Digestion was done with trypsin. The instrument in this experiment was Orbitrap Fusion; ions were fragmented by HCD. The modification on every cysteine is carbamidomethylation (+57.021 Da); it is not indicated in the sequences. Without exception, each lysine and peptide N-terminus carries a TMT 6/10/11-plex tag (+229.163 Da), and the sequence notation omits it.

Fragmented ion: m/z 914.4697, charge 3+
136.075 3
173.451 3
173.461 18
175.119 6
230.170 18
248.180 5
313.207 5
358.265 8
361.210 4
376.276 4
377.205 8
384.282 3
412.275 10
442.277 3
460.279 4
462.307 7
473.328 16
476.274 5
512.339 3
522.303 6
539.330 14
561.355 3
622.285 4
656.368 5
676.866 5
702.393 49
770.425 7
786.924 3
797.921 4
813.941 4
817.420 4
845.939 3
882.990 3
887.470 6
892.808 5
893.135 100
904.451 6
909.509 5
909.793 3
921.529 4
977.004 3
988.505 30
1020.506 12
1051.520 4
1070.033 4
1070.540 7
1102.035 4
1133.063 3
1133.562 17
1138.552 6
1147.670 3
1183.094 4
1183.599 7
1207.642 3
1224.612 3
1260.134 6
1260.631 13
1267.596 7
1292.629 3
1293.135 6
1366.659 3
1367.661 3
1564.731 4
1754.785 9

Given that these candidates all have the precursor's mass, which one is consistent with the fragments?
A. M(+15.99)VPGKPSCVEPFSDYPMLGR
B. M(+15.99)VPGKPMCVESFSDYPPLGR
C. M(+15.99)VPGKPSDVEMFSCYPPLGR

B: M(+15.99)VPGKPMCVESFSDYPPLGR. The b and y ion matches total 6 for A, 18 for B and 11 for C.

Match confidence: secure, 99%
Annotation:
136.075 imm Y
175.119 y1
230.170 tag ion
377.205 b1
412.275 b2-64
442.277 y4
476.274 b2
512.339 internal PGK
522.303 y5-17
539.330 y5
702.393 y6
817.420 y7
845.939 b11^2+
893.135 p-64^3+
904.451 y8
1020.506 b14^2+
1051.520 y9
1102.035 b15^2+
1133.562 y18^2+
1138.552 y10
1183.094 y19^2+
1183.599 y19^2+ iso1
1267.596 y11
1366.659 y12
1367.661 y12 iso1
1754.785 y15